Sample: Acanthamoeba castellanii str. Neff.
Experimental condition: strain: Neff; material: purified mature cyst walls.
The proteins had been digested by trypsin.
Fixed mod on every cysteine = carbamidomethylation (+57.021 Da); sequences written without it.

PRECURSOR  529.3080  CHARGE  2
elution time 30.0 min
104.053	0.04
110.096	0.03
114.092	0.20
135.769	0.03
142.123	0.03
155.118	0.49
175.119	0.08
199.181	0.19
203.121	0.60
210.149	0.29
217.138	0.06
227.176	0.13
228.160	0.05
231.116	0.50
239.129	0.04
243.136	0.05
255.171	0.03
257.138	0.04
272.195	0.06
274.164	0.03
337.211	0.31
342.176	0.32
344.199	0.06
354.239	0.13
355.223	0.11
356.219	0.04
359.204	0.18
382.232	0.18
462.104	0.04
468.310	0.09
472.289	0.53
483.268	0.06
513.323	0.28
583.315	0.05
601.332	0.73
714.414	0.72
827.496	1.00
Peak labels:
y(1) +R 175.119
y(3) +PS 359.204
y(4) +I 472.289
y(5) +E 601.332
y(6) +I 714.414
y(7) +L 827.496
b(2) +VM 231.116
b(3) +L 344.199
y(3)-NH3 342.176
y(5)-H2O 583.315
a(2) 203.121
LI-CO internal 199.181
LI internal 227.176
IE internal 243.136
LIE internal 356.219
immonium M 104.053
Proposed peptides:
* VMLIEIPSR 99%
Modifications: none; Elemental formula: C47H84N12O13S; Monoisotopic mass: 1056.6002 Da; Error: +1.2 ppm; Intensity explained: 67%; From protein: Eukaryotic translation initiation factor 3 subunit B (ACA1_233090, L8H3E1); Protein positions: 359-367; Measured neutral mass: 1056.601 Da; Order taken from the database: V1-M2, P7-S8